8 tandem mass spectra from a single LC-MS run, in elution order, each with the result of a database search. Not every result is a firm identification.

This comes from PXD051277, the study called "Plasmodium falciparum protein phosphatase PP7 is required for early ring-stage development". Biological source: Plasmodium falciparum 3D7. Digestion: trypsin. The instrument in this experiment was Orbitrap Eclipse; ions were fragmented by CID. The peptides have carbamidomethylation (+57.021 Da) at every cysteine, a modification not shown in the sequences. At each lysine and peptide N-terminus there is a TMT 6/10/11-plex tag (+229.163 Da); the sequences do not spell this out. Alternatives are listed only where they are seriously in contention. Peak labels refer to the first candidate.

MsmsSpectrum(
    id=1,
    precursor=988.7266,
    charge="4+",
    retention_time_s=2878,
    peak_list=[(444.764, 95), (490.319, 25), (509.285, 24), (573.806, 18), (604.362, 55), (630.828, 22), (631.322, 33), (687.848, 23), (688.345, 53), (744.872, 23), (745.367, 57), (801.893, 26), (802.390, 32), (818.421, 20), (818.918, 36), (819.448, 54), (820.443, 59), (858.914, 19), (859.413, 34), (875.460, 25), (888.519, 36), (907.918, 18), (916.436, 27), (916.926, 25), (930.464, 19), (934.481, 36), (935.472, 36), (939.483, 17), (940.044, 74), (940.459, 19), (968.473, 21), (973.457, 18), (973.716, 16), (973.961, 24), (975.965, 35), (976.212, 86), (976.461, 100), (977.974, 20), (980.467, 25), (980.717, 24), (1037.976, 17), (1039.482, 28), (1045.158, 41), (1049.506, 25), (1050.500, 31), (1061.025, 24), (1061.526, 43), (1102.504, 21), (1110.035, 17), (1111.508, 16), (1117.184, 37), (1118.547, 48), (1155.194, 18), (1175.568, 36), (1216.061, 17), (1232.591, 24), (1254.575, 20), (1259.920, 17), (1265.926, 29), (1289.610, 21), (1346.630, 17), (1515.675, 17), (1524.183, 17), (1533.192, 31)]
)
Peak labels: b4(2+) = 444.76, y2 = 490.32, b5(2+) = 509.29, b6(2+) = 573.81, y3 = 604.36, b7(2+) = 630.83, b8(2+) = 687.85, b9(2+) = 744.87, b10(2+) = 801.89, b10(2+)+i = 802.39, y10(2+) = 818.42, y10(2+)+i = 818.92, y5 = 819.45, b11(2+) = 858.91, b11(2+)+i = 859.41, b4 = 888.52, b12-NH3(2+) = 907.92, b12(2+) = 916.44, y6 = 934.48, y12(2+) = 939.48, b19(3+) = 968.47, b13(2+) = 973.46, b13(2+)+i = 973.96, b14(2+) = 1037.98, b21(3+) = 1045.16, y7 = 1049.51, y7+i = 1050.50, y14(2+) = 1061.03, y14(2+)+i = 1061.53, b15(2+) = 1102.50, y15-NH3(2+) = 1110.04, y15(2+) = 1118.55, y16(2+) = 1175.57, b17(2+) = 1216.06, y17(2+) = 1232.59, y18(2+) = 1289.61, y19(2+) = 1346.63, y22-NH3(2+) = 1524.18
Possible identities:
- KEGDEENNNNNN[+0.9840]NEEINKDDDTNNNK, probability 70%
- KEGDEENNNNNNN[+0.9840]EEINKDDDTNNNK, probability 10%
- KEGDEENNNNN[+0.9840]NNEEINKDDDTNNNK, probability 10%
Too few site-determining ions to place the modification firmly.
Protein's organism: Plasmodium falciparum
Measured neutral mass: 3950.877 Da

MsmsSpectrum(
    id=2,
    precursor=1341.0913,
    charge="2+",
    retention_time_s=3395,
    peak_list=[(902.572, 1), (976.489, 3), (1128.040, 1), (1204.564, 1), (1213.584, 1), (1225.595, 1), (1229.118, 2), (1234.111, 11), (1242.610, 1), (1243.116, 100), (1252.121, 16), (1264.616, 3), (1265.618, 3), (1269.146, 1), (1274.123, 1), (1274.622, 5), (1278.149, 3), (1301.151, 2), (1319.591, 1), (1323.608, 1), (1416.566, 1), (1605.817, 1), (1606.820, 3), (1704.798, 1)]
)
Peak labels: y9 = 1264.62, y9+i = 1265.62, b7 = 1416.57
Possible identities:
- S[+79.9663]GS[+79.9663]YKCDAENNNTNMK selected as M+1, probability 45%
- S[+79.9663]GSY[+79.9663]KCDAENNNTNMK selected as M+1, probability 5%
- SGS[+79.9663]Y[+79.9663]KCDAENNNTNMK selected as M+1, probability 5%
- something else, probability 45%
Too few site-determining ions to place the modification firmly.
Measured neutral mass: 2680.168 Da (M+1 peak)

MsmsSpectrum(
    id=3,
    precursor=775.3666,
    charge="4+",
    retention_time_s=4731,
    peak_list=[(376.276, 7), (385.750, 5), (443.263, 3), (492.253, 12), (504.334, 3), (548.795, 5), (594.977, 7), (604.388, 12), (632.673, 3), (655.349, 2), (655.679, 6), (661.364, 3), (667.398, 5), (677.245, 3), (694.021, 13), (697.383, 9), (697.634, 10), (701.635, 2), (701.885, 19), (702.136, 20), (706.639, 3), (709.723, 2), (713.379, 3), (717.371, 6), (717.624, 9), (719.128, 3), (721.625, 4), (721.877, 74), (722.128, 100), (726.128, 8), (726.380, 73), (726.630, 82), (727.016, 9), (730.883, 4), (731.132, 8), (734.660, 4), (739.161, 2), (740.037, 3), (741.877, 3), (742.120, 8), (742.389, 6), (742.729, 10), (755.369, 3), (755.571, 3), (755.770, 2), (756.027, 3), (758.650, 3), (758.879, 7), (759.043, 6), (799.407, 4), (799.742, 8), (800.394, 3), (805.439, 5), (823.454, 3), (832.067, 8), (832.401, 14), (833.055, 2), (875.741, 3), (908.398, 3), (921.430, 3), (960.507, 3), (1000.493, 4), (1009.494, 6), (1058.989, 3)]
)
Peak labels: y1 = 376.28, b3-H3PO4(2+) = 385.75, b4-H3PO4(2+) = 443.26, b4(2+) = 492.25, y2 = 504.33, b5(2+) = 548.80, b11(3+) = 594.98, b12(3+) = 632.67, b7(2+) = 655.35, y3 = 667.40, y5-H3PO4 = 823.45, b18(3+) = 908.40, y5 = 921.43, y15-H3PO4(2+) = 1009.49
Possible identities:
- KNS[+79.9663]DINVTTRDLS[+79.9663]DSS[+79.9663]YQK, probability 30%
- KNS[+79.9663]DINVTTRDLS[+79.9663]DS[+79.9663]SYQK, probability 20%
- KNS[+79.9663]DINVT[+79.9663]TRDLSDSS[+79.9663]YQK, probability 10%
- KNS[+79.9663]DINVTT[+79.9663]RDLSDSS[+79.9663]YQK, probability 10%
- something else, probability 30%
Too few site-determining ions to place the modification firmly.
Measured neutral mass: 3097.437 Da

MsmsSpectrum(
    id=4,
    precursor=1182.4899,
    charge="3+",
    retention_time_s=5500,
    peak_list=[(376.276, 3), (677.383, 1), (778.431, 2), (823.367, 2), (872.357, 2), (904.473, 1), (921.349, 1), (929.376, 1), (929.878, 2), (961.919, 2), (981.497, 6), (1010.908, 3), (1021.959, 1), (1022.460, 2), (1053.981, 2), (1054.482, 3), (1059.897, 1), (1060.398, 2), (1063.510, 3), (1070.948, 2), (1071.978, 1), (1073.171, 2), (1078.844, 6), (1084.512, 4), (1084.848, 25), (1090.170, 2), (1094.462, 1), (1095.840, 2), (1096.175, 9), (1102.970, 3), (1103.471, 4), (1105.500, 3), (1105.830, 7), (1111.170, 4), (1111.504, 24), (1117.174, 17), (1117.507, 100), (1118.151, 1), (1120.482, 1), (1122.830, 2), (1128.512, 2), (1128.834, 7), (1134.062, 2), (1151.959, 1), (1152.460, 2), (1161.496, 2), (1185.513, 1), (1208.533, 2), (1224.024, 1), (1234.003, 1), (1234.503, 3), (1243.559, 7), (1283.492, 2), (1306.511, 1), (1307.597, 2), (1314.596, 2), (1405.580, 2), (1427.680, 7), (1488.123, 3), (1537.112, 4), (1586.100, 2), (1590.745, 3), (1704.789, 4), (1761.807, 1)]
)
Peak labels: y1 = 376.28, y3 = 677.38, y4 = 778.43, y13-H3PO4(2+) = 872.36, y6-H3PO4 = 904.47, y13(2+) = 921.35, y14-H3PO4(2+) = 929.38, y14-H3PO4(2+)+i = 929.88, b7 = 981.50, y15-H3PO4(2+) = 1010.91, b17-H3PO4(2+) = 1021.96, b17-H3PO4(2+)+i = 1022.46, y15(2+) = 1059.90, y15(2+)+i = 1060.40, b17(2+) = 1070.95, y17-H3PO4(2+) = 1102.97, y17-H3PO4(2+)+i = 1103.47, b8-NH3 = 1111.50, b18(2+) = 1120.48, y17(2+) = 1151.96, y17(2+)+i = 1152.46, y8-H3PO4 = 1208.53, y19-H3PO4(2+) = 1234.00, y19-H3PO4(2+)+i = 1234.50, b9 = 1243.56, y8 = 1306.51, y9-H3PO4 = 1307.60, b10 = 1314.60, y9 = 1405.58, b11 = 1427.68, b12 = 1590.75, b13 = 1704.79, b14 = 1761.81
Possible identities:
- HIGNTNDM[+15.9949]DAIYNGPS[+79.9663]DVS[+79.9663]HGS[+79.9663]TWDK, probability 90%
Precursor error: +0.8 ppm
Matched intensity: 30%
Protein's organism: Plasmodium falciparum
Measured neutral mass: 3544.448 Da

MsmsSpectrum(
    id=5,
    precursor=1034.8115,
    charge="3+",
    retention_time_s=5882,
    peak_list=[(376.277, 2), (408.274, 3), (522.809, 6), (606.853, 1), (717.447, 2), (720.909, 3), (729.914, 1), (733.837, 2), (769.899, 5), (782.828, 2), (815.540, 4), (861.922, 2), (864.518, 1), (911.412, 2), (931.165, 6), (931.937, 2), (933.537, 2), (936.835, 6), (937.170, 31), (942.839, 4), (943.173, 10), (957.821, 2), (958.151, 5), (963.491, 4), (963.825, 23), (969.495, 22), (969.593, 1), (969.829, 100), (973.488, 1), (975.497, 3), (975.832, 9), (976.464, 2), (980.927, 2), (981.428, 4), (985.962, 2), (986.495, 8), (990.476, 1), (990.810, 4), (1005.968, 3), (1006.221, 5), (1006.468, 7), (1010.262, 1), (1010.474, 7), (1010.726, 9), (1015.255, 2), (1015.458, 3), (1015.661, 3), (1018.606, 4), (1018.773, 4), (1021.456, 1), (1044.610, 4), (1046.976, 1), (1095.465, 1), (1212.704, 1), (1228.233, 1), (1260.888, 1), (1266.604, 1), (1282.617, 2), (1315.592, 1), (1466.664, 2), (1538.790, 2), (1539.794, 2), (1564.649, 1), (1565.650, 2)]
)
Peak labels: y1 = 376.28, b3(2+) = 408.27, b5(2+) = 522.81, b7-H3PO4(2+) = 606.85, y4 = 717.45, b9-H3PO4(2+) = 720.91, y10-H3PO4(2+) = 733.84, b9(2+) = 769.90, y10(2+) = 782.83, b3 = 815.54, b11-H3PO4(2+) = 861.92, y5 = 864.52, y6-H3PO4 = 933.54, y14-H3PO4(2+) = 980.93, y14-H3PO4(2+)+i = 981.43, b5 = 1044.61, y16-H3PO4(2+) = 1095.47, b7-H3PO4 = 1212.70, y8 = 1282.62, y10-H3PO4 = 1466.66, b9 = 1538.79, b9+i = 1539.79, y10 = 1564.65, y10+i = 1565.65
Possible identities:
- IKDNDS[+79.9663]VIDS[+79.9663]DNHS[+79.9663]FNNLK, probability 85%
- something else, probability 15%
Precursor error: +0.3 ppm
Matched intensity: 16%
Protein's organism: Plasmodium falciparum
Measured neutral mass: 3101.413 Da

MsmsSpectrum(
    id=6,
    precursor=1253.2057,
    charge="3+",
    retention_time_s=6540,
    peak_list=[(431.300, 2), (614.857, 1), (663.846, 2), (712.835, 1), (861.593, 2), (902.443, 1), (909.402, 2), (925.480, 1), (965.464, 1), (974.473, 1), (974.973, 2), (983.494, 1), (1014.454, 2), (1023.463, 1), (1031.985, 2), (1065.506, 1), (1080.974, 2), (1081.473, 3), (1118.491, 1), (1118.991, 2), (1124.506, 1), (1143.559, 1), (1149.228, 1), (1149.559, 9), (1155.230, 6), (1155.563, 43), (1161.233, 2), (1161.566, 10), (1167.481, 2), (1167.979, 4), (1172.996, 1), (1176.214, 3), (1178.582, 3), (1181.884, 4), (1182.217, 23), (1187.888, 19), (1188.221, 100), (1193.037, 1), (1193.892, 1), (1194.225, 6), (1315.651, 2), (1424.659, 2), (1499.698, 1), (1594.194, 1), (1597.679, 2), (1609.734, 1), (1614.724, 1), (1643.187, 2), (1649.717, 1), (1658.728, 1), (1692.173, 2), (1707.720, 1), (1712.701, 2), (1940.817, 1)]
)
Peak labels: y3(2+) = 431.30, y7-H3PO4(2+) = 663.85, y7(2+) = 712.84, y3 = 861.59, b6 = 902.44, y10(2+) = 909.40, y12-H3PO4(2+) = 974.47, y12-H3PO4(2+)+i = 974.97, y12-H2O(2+) = 1014.45, y12(2+) = 1023.46, y13-H3PO4(2+) = 1031.99, b7 = 1065.51, y13(2+) = 1080.97, y13(2+)+i = 1081.47, b17-H3PO4(2+) = 1118.49, b17-H3PO4(2+)+i = 1118.99, b8-NH3 = 1161.57, b17(2+) = 1167.48, b17(2+)+i = 1167.98, y15-H3PO4(2+) = 1173.00, b8 = 1178.58, b9 = 1315.65, y7 = 1424.66, b11-H3PO4 = 1499.70, b11 = 1597.68, b12-H3PO4 = 1614.72, b12 = 1712.70, b14 = 1940.82
Possible identities:
- DESNLNYLHS[+79.9663]DDEVFMDNS[+79.9663]S[+79.9663]DQKK, probability 90%
Precursor error: +1.0 ppm
Matched intensity: 20%
Protein's organism: Plasmodium falciparum
Measured neutral mass: 3756.595 Da

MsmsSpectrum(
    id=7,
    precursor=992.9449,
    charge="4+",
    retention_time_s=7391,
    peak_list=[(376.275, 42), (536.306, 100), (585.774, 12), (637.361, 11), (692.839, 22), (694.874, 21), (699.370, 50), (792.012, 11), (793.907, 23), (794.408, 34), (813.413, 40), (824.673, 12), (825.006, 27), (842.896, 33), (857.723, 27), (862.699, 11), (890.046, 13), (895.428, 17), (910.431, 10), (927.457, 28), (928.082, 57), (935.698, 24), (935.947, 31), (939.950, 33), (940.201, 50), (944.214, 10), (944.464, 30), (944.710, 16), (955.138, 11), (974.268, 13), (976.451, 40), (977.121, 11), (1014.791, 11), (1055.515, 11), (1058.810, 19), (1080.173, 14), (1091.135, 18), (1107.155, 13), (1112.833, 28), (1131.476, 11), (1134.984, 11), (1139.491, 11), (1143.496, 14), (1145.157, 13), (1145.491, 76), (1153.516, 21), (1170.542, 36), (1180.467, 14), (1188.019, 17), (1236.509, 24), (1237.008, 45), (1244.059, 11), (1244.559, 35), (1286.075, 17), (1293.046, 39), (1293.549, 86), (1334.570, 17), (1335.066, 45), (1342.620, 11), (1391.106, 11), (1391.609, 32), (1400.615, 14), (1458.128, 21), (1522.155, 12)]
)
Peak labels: y1 = 376.28, y2 = 536.31, y7(2+) = 585.77, b7(2+) = 637.36, y9(2+) = 692.84, b8(2+) = 694.87, y3 = 699.37, b10-H3PO4(2+) = 793.91, b10-H3PO4(2+)+i = 794.41, y4 = 813.41, b10(2+) = 842.90, y5-NH3 = 910.43, y5 = 927.46, y6 = 1055.52, y7-NH3 = 1153.52, y7 = 1170.54, b16(2+) = 1236.51, b16(2+)+i = 1237.01, b17-H3PO4(2+) = 1244.06, b17(2+) = 1293.05, b17(2+)+i = 1293.55, b18-H2O(2+) = 1334.57, b18-NH3(2+) = 1335.07, b19-H2O(2+) = 1391.11, b19-NH3(2+) = 1391.61
Possible identities:
- QSDNEIKDS[+79.9663]EPS[+79.9663]S[+79.9663]ENLLTLDQNNYCK, probability 80%
- QS[+79.9663]DNEIKDSEPS[+79.9663]S[+79.9663]ENLLTLDQNNYCK, probability 5%
- something else, probability 15%
Too few site-determining ions to place the modification firmly.
Protein's organism: Plasmodium falciparum
Measured neutral mass: 3967.750 Da

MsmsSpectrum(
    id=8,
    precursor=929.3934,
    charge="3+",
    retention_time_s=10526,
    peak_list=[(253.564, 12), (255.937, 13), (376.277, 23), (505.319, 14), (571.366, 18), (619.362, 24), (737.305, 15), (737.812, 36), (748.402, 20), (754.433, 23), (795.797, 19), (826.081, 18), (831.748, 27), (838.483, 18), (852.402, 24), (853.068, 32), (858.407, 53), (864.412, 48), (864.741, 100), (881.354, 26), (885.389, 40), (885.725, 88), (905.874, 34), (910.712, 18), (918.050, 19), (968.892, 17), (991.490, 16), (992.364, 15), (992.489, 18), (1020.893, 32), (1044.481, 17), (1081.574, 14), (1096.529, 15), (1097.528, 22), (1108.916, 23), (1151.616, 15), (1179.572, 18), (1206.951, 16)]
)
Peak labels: y1 = 376.28, y2 = 505.32, b3 = 571.37, y3 = 619.36, y4 = 748.40, b5-H3PO4 = 754.43, b5 = 852.40, y6 = 991.49, y6+i = 992.49, b7 = 1096.53, b8-H2O = 1179.57
Possible identities:
- DILS[+79.9663]NPFTTS[+79.9663]S[+79.9663]YNEENEK, probability 30%
- DILS[+79.9663]NPFTT[+79.9663]SS[+79.9663]YNEENEK, probability 10%
- DILS[+79.9663]NPFTT[+79.9663]S[+79.9663]SYNEENEK, probability 10%
- DILS[+79.9663]NPFT[+79.9663]TS[+79.9663]SYNEENEK, probability 10%
- something else, probability 40%
Too few site-determining ions to place the modification firmly.
Measured neutral mass: 2785.158 Da